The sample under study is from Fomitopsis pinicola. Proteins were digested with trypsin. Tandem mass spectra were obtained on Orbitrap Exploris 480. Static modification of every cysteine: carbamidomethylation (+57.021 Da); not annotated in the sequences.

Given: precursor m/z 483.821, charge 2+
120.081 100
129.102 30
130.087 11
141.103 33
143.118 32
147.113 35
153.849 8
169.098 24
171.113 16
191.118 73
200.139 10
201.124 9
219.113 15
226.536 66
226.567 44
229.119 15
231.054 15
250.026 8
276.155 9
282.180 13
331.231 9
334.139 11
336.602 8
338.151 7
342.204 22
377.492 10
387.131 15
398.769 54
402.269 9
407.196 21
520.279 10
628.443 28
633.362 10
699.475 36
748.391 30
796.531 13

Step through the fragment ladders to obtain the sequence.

Taking the precursor at m/z 483.821 with its charge of 2+, we get a neutral mass of 965.627 Da.

For the y series, read from the C-terminus and start from water plus a proton (19.018):
y1 147.113: +128.095 = K
y3 331.231: +184.118 = a gap that could be A + L/I
y4 402.269: +71.038 = A
y6 628.443: +226.174 = maybe L/I + L/I
y7 699.475: +71.032 = A
y8 796.531: +97.056 = P
The gap from the last y ion to the whole peptide (MH+) is 170.10, which corresponds to a gap that could be A + V, or G + L/I

What the steps support is [170.10 Da]PA[226.174 Da]A[184.118 Da]K; they leave the rest open.

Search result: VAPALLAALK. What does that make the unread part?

VA weighs 170.106, for the gap of 170.10.
LL weighs 226.168, for the gap of 226.174.
AL weighs 184.121, for the gap of 184.118.
Total: 965.627 Da calculated, 965.627 Da from the precursor.

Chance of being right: 0.99
Assignments: y1-H2O at 129.102; y1-NH3 at 130.087; a2 at 143.118; y1 at 147.113; b2 at 171.113; internal PAL at 282.180; y3 at 331.231; y8^2+ at 398.769; y4 at 402.269; y6 at 628.443; y7 at 699.475; y8 at 796.531
Likely interfering peptide: AFDLLMEK, 2+, precursor 483.75. Ions: b2 at 219.113; y2 at 276.155; b3 at 334.139; y3 at 407.196; y4 at 520.279; y5 at 633.362; y6 at 748.391